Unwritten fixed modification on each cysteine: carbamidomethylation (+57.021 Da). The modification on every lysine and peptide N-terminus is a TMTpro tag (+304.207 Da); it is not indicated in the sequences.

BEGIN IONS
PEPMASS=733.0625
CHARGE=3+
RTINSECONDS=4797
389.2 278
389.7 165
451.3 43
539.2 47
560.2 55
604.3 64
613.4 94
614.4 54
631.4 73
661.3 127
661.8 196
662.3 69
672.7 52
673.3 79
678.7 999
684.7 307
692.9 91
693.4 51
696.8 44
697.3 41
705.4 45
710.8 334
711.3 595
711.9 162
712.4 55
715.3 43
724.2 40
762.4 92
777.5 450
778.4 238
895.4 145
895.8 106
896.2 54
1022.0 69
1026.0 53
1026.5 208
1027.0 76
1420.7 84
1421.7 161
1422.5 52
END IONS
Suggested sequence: WVGDPAFEDVPTKQ (60%)
Observed mass: 2196.166 Da
Ion assignments:
711.3 b(10)^2
777.5 y(4)
389.2 y(4)^2
778.4 y(4)+i
1026.5 b(13)^2
661.8 b(9)^2
762.4 b(4)
1420.7 b(10)
539.2 b(7)^2

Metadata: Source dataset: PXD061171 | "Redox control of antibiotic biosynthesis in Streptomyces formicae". In terms of species, the sample is from Streptomyces formicae. Protein digestion was performed with trypsin. Data were collected with CID fragmentation on Orbitrap Eclipse. Fragment tolerance: 0.5 m/z.